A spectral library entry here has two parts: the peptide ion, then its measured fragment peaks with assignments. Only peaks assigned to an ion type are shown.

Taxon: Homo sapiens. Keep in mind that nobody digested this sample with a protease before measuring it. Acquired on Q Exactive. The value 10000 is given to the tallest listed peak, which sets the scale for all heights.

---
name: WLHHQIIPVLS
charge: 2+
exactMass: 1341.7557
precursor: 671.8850
peaks:
  - {moz: 928.517, ab: 10000, assignment: "b7+"}
  - {moz: 815.433, ab: 9590, assignment: "b6+"}
  - {moz: 702.349, ab: 6250, assignment: "b5+"}
  - {moz: 197.129, ab: 5850, assignment: "int. PV"}
  - {moz: 787.439, ab: 5591, assignment: "a6+"}
  - {moz: 169.134, ab: 5439, assignment: "int. PV-CO"}
  - {moz: 900.521, ab: 2343, assignment: "a7+"}
  - {moz: 1025.572, ab: 2181, assignment: "b8+"}
  - {moz: 219.134, ab: 2125, assignment: "y2+"}
  - {moz: 310.213, ab: 1868, assignment: "int. IPV"}
  - {moz: 415.255, ab: 1613, assignment: "y4+"}
  - {moz: 110.072, ab: 1598, assignment: "imm H"}
  - {moz: 1124.639, ab: 1594, assignment: "b9+"}
  - {moz: 574.290, ab: 1469, assignment: "b4+"}
  - {moz: 437.230, ab: 1345, assignment: "b3+"}
  - {moz: 516.269, ab: 1096, assignment: "int. LHHQ"}
  - {moz: 492.293, ab: 1011, assignment: "int. HQII"}
  - {moz: 201.124, ab: 1008, assignment: "y2-H2O+"}
  - {moz: 159.092, ab: 920, assignment: "imm W"}
  - {moz: 546.297, ab: 860, assignment: "a4+"}
How sure: very high